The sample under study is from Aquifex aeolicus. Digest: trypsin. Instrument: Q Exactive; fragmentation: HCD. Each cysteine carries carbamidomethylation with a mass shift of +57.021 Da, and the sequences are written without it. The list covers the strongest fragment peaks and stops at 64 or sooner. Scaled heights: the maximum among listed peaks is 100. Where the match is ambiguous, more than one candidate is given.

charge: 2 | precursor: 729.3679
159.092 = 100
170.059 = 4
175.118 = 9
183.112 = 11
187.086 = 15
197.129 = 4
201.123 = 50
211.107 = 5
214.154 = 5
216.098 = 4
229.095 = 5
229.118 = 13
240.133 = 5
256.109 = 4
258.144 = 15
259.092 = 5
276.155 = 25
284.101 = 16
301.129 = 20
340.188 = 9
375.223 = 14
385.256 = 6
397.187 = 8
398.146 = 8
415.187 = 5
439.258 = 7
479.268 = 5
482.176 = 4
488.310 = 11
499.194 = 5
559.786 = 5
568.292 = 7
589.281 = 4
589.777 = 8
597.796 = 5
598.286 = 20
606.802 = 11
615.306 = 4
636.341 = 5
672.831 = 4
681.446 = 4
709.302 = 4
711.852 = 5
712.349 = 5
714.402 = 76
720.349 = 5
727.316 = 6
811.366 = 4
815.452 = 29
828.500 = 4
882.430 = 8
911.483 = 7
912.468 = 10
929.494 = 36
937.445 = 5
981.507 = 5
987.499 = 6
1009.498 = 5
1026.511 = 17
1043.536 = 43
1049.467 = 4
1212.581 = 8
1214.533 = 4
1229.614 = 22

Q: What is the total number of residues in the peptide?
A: 12 residues in total.

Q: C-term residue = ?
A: Residue: lysine (K).

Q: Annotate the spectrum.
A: 276.155: y2 +EK | 375.223: y3 +V | 488.310: y4 +L | 714.402: y6 +PE | 815.452: y7 +T | 929.494: y8 +N | 1043.536: y9 +N | 1229.614: y10 +W | 615.306: y10^2 | 229.118: b2 +EV | 258.144: y2-18 | 911.483: y8-18 | 912.468: y8-17 | 1026.511: y9-17 | 1212.581: y10-17 | 606.802: y10-17^2 | 211.107: b2-18 | 397.187: b3-18 | 201.123: a2 | 216.098: internal NT | 229.095: internal NN | 301.129: internal WN | 340.188: internal PEL | 439.258: internal PELV | 159.092: imm W

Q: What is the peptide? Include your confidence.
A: EVWNNTPELVEK (prob. 99%)

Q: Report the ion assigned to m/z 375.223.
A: The ion y3 accounts for m/z 375.223: the last 3 residues (VEK), charge 1+.